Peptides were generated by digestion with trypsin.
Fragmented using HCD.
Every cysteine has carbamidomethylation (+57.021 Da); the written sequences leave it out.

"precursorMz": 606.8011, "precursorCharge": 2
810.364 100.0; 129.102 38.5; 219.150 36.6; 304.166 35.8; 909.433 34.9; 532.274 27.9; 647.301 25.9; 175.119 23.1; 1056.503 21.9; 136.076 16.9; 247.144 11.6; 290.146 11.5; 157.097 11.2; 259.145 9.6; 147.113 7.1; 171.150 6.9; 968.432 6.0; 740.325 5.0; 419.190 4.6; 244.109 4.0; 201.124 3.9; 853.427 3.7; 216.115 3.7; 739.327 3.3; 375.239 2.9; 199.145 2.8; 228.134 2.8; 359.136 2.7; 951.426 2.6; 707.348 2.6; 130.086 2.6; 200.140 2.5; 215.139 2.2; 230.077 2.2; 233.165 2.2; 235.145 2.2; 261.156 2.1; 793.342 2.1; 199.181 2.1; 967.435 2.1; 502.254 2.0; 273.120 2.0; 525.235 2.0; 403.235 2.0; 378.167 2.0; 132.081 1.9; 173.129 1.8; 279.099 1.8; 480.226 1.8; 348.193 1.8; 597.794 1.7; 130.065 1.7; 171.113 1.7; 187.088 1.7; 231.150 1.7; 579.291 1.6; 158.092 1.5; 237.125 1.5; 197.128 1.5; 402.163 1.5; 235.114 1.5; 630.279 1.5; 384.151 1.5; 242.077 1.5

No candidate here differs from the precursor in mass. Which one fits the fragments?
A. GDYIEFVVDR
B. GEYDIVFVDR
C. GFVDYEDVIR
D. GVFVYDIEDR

Candidate D. Matching b and y ions: 2 for A, 2 for B, 4 for C and 11 for D.

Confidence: 0.99
Ion assignments:
a2 129.102
imm. Y 136.076
b2 157.097
y1-NH3 158.092
y1 175.119
int. VF-CO 219.150
int. VF 247.144
y2-NH3 273.120
int. YD 279.099
y2 290.146
b3 304.166
a4 375.239
int. VYD 378.167
y3-NH3 402.163
b4 403.235
y3 419.190
int. FVYD 525.235
y4 532.274
p-H2O(2+) 597.794
y5-NH3 630.279
y5 647.301
y6-NH3 793.342
y6 810.364
y7 909.433
y8 1056.503